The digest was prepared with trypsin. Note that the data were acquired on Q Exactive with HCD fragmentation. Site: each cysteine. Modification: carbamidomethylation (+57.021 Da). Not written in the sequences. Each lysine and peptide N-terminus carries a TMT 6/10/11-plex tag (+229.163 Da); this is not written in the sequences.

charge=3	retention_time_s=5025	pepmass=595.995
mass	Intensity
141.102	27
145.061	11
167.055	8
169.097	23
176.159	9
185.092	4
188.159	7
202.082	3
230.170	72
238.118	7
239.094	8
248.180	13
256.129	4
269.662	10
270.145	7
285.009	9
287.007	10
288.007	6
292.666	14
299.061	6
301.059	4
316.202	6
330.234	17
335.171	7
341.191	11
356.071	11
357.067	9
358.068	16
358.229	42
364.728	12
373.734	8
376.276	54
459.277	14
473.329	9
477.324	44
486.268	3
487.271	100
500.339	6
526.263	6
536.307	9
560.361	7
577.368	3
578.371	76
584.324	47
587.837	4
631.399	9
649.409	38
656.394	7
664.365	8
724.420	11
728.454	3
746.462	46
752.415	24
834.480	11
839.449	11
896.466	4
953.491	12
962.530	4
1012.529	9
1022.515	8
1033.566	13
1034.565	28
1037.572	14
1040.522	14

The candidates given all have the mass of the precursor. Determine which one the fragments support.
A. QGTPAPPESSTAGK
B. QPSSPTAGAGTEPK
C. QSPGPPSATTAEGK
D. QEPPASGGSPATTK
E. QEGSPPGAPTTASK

Option D.

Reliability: 0.99
Marked peaks:
- internal PA-CO, 141.102
- internal SG, 145.061
- internal PA, 169.097
- internal SP, 185.092
- internal SGG, 202.082
- cleaved tag, 230.170
- internal PAS-H2O, 238.118
- internal PAS, 256.129
- internal PAT, 270.145
- y4-H2O^2, 316.202
- a1, 330.234
- b1, 358.229
- y5-H2O^2, 364.728
- y5^2, 373.734
- y1, 376.276
- a2, 459.277
- y2, 477.324
- b2, 487.271
- y3-H2O, 560.361
- y3, 578.371
- b3, 584.324
- y4-H2O, 631.399
- y4, 649.409
- a5, 724.420
- y5-H2O, 728.454
- y5, 746.462
- b5, 752.415
- b6, 839.449
- b7, 896.466
- b8, 953.491
- a9, 1012.529
- b9-H2O, 1022.515
- y9, 1034.565
- b9, 1040.522